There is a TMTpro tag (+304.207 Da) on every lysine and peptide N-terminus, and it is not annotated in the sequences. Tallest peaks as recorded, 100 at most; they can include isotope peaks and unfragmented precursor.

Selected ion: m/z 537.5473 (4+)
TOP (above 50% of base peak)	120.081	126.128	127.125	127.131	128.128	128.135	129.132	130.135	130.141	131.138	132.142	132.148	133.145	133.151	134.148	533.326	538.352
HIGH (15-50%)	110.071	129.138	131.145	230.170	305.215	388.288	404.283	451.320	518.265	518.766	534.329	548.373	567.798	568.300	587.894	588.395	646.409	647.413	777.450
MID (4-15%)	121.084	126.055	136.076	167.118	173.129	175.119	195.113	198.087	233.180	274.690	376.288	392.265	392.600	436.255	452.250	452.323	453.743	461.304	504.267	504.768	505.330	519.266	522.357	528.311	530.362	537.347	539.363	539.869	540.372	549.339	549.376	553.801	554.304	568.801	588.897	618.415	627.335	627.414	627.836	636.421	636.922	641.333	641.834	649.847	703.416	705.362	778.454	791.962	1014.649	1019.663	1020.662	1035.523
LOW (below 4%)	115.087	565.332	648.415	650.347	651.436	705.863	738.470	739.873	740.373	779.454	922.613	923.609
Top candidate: MRQGEEVFQSLSK - very high, 99%
Mods: only the fixed ones; Precursor error: -4.7 ppm; Intensity explained: 64%; Backbone bonds with an ion: 8 of 12; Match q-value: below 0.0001; Taxon: Homo sapiens; Neutral mass: 2146.160 Da; Residues whose order the peaks leave open: R2-E5, L11-S12
Fragment assignments: 451.320 = y1 | 651.436 = y3 | 738.470 = y4 | 436.255 = b1 | 453.743 = b5++ | 1035.523 = b6 | 518.265 = b6++ | 567.798 = b7++ | 641.333 = b8++ | 705.362 = b9++ | 739.873 = b10-H2O++ | 120.081 = F immonium | 305.215 = intact tag | 126.128 = tag reporter | 127.125 = tag reporter | 127.131 = tag reporter | 128.128 = tag reporter | 128.135 = tag reporter | 129.132 = tag reporter | 129.138 = tag reporter | 130.135 = tag reporter | 130.141 = tag reporter | 131.138 = tag reporter | 131.145 = tag reporter | 132.142 = tag reporter | 132.148 = tag reporter | 133.145 = tag reporter | 133.151 = tag reporter | 134.148 = tag reporter | 121.084 = F immonium iso1 | 452.323 = y1 iso1 | 518.766 = b6++ iso1 | 519.266 = b6++ iso2 | 568.300 = b7++ iso1 | 568.801 = b7++ iso2 | 641.834 = b8++ iso1 | 705.863 = b9++ iso1 | 740.373 = b10-H2O++ iso1

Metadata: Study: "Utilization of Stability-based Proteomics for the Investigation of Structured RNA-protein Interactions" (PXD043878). The sample material stems from Homo sapiens. Conditions of this sample: strain: LNCaP; material: nuclear lysate. The proteins were cleaved with trypsin. Run on Orbitrap Exploris 480, fragmented with HCD.